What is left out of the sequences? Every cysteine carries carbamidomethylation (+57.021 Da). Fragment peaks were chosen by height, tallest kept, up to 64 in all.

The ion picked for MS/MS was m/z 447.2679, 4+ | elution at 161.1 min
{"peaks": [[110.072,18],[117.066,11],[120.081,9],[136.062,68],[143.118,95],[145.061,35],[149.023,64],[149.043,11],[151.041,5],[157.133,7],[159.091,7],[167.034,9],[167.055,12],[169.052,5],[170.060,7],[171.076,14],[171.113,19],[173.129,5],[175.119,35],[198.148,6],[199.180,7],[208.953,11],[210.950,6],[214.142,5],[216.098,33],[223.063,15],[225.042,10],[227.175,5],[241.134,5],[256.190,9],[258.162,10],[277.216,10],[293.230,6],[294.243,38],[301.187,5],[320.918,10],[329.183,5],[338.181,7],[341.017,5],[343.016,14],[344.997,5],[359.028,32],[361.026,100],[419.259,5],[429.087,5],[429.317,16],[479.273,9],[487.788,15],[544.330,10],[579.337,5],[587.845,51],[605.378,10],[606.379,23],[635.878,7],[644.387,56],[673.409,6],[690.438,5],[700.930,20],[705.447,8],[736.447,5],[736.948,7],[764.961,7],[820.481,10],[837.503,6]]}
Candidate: AVSGALLSLHFLFVRR
Confidence: confident, 99%
Lower-ranked matches: none
Monoisotopic mass: 1785.0414 Da | Mass error: +0.6 ppm | Protein: Nck-associated protein 1-like (NCKAP1L, P55160) | Position in protein: 200-215 | Measured neutral mass: 1785.042 Da | Order not fixed by the main ion series: A1-V2, L12-R15
Identified fragments:
110.072	H immonium
120.081	F immonium
143.118	a2
171.113	b2
175.119	y1
216.098	internal SGA
329.183	internal SGAL
338.181	internal SLH
419.259	y6²⁺
479.273	y7-NH3²⁺
487.788	y7²⁺
544.330	y8²⁺
579.337	y9-NH3²⁺
587.845	y9²⁺
635.878	y10-NH3²⁺
644.387	y10²⁺
673.409	y5-NH3
690.438	y5
700.930	y11²⁺
736.447	y12²⁺
736.948	y12²⁺ iso1
764.961	y13²⁺
820.481	y6-NH3
837.503	y6

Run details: This sample is of Homo sapiens origin. Recorded for this sample: material: peripheral blood mononuclear cells; treatment: untreated control; extract: nuclear proteins; method: Q Exactive LC-MS/MS. Cleaved with trypsin. MS2 fragmentation method: HCD.